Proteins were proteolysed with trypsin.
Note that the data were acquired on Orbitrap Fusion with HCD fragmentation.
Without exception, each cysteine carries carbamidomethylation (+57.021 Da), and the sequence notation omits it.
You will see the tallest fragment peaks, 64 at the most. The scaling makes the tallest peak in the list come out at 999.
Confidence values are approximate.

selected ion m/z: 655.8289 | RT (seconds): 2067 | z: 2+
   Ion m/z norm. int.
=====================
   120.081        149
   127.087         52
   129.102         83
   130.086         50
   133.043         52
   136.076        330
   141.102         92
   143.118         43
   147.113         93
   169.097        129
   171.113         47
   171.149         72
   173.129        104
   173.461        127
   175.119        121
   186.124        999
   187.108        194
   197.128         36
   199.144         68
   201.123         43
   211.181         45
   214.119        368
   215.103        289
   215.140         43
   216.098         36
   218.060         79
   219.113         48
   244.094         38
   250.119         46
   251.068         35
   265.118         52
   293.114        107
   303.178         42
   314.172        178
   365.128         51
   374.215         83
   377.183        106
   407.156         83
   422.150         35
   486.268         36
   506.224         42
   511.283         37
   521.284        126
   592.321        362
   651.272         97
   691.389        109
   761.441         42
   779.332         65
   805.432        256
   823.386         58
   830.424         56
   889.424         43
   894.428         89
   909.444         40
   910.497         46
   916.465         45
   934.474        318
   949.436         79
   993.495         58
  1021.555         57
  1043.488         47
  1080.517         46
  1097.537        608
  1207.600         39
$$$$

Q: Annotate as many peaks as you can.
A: 120.081 imm(F), 136.076 imm(Y), 143.118 int VA-CO, 171.113 int VA, 175.119 y1, 186.124 a2, 214.119 b2, 216.098 int EN-CO, 219.113 int AF, 244.094 int EN, 265.118 int YE-CO, 293.114 int YE, 303.178 y2, 374.215 y3, 377.183 b3, 407.156 int YEN, 506.224 b4, 521.284 y4, 592.321 y5, 691.389 y6, 805.432 y7, 916.465 y8-H2O, 934.474 y8, 1080.517 y9-NH3, 1097.537 y9

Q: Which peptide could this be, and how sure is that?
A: NVYENVAFAQR 99%